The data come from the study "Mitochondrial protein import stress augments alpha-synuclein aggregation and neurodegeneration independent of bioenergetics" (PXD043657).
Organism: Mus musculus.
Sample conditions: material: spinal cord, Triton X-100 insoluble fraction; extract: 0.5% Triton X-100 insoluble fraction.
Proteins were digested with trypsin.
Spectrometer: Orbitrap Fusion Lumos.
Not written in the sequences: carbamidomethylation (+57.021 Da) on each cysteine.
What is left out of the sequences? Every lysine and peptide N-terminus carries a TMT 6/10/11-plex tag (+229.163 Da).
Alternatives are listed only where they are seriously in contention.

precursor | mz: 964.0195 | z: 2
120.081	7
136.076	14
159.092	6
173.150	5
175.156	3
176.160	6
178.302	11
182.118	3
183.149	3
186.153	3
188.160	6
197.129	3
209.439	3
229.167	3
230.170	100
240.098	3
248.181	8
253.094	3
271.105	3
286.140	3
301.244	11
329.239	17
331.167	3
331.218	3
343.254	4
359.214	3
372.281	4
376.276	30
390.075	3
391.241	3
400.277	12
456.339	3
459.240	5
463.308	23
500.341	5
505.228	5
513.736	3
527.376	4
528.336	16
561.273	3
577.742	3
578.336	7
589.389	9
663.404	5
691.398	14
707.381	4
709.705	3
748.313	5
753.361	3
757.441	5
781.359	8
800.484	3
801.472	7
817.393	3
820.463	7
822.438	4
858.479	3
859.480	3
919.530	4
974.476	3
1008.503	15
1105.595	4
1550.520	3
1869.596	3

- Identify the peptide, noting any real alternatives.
  VAQYMADVLEDSK
Confidence: 0.99
Alternatives: nothing close

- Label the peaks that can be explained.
  y1 376.276, y2 463.308, y3 578.336, y4 707.381, y5 820.463, y6 919.530, y8 1105.595, b1 329.239, b2 400.277, b3 528.336, b4 691.398, b5 822.438, b7 1008.503, a1 301.244, a2 372.281, a3 500.341, a4 663.404, int ADV 286.140, immonium Y 136.076, tag ion 230.170

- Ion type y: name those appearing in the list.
  y1, y2, y3, y4, y5, y6 and y8.

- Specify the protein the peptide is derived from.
  V-type proton ATPase subunit C 1 (Atp6v1c1, Q9Z1G3), residues 72 to 84.

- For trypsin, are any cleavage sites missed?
  Missed sites: 0.

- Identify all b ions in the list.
  b1, b2, b3, b4, b5 and b7.